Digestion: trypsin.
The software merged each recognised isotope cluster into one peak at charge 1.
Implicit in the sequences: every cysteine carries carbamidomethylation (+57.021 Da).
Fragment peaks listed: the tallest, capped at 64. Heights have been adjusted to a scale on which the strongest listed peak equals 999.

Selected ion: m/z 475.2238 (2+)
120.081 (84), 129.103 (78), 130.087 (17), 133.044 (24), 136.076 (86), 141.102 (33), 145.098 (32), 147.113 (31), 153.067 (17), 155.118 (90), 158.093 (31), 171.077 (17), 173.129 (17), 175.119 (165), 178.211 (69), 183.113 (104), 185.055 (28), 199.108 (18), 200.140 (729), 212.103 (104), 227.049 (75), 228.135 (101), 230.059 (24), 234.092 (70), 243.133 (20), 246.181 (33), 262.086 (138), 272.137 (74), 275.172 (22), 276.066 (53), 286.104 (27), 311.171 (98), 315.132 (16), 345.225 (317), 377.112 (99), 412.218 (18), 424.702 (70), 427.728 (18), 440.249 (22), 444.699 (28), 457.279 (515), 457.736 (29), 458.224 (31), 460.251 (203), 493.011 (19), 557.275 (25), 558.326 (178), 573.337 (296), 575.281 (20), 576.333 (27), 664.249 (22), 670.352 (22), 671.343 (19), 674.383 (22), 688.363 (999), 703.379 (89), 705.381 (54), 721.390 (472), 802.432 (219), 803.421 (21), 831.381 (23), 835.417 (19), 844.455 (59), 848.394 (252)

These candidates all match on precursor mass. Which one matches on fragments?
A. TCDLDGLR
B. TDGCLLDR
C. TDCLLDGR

A, which is TCDLDGLR. The b and y ion matches total 9 for A, 3 for B and 6 for C.

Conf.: 0.99
Fragment ions: 175.119: y1+, 345.225: y3+, 460.251: y4+, 573.337: y5+, 688.363: y6+, 848.394: y7+, 424.702: y7++, 262.086: b2+, 377.112: b3+, 158.093: y1-NH3+, 670.352: y6-H2O+, 671.343: y6-NH3+, 234.092: a2+, 276.066: int. CD, 133.044: Imm-C(cam)